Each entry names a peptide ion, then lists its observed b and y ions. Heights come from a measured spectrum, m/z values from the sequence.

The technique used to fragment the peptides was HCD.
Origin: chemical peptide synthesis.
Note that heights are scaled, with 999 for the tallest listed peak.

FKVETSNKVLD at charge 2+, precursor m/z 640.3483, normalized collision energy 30
134.045 60 y_1
247.129 569 y_2
276.171 999 b_2
375.239 440 b_3
467.753 60 b_8²⁺
474.292 50 y_4
504.282 130 b_4
517.287 460 b_9²⁺
566.814 380 y_10²⁺
573.830 659 b_10²⁺
588.335 60 y_5
605.329 100 b_5
675.367 110 y_6
692.361 60 b_6
776.415 220 y_7
806.404 70 b_7
905.457 330 y_8
934.499 240 b_8
1004.526 769 y_9
1033.568 300 b_9

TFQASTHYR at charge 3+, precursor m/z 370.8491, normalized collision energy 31
175.119 549 y_1
238.124 659 y_3²⁺
249.123 121 b_2
288.648 318 y_4²⁺
332.164 318 y_5²⁺
338.182 999 y_2
367.683 209 y_6²⁺
377.182 22 b_3
431.712 11 y_7²⁺
475.241 714 y_3
576.289 351 y_4
663.321 768 y_5
734.358 560 y_6
862.417 44 y_7

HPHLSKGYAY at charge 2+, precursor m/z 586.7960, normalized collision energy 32
182.081 210 y_1
235.119 999 b_2
253.118 160 y_2
350.698 20 b_6²⁺
372.178 20 b_3
379.209 20 b_7²⁺
416.182 10 y_3
460.741 40 b_8²⁺
469.740 200 y_8²⁺
485.262 10 b_4
496.259 110 b_9²⁺
518.267 180 y_9²⁺
572.294 20 b_5
601.298 60 y_5
688.330 130 y_6
757.410 100 b_7
801.414 140 y_7
920.474 50 b_8
938.473 300 y_8
991.511 20 b_9
1035.526 120 y_9

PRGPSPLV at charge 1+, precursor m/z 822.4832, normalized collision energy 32
254.161 999 b_2
311.183 210 b_3
328.223 519 y_3
415.255 40 y_4
495.267 210 b_5
512.308 160 y_5
569.329 290 y_6
705.404 240 b_7
725.430 100 y_7